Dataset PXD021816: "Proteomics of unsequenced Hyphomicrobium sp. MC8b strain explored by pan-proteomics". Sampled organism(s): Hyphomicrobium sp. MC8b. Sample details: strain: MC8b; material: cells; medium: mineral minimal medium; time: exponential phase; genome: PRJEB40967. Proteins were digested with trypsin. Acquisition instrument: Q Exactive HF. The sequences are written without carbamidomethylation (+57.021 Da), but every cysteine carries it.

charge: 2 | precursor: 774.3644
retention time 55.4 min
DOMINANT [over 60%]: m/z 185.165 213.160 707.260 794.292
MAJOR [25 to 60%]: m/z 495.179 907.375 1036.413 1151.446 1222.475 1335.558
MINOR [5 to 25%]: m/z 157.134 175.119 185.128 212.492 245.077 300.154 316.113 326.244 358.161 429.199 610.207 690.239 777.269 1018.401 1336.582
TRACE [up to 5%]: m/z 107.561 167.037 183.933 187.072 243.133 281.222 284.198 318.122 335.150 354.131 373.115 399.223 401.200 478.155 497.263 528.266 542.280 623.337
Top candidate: LVLADEISPDCCR [possible, 50%]; IVLADEISPDCCR [possible, 50%]
Annotation (best match): 157.134 (LA-CO internal), 175.119 (y1), 185.128 (LA internal), 185.165 (a2), 187.072 (AD internal), 213.160 (b2), 243.133 (EI internal), 245.077 (DE internal), 284.198 (VLA internal), 300.154 (LAD internal), 316.113 (ADE internal), 318.122 (y2-NH3), 326.244 (b3), 335.150 (y2), 358.161 (DEI internal), 373.115 (PDC internal), 399.223 (VLAD internal), 429.199 (LADE internal), 478.155 (y3-NH3), 495.179 (y3), 610.207 (y4), 623.337 (b6-H2O), 690.239 (y5-NH3), 707.260 (y5), 777.269 (y6-NH3), 794.292 (y6), 907.375 (y7), 1018.401 (y8-H2O), 1036.413 (y8), 1151.446 (y9), 1222.475 (y10), 1335.558 (y11)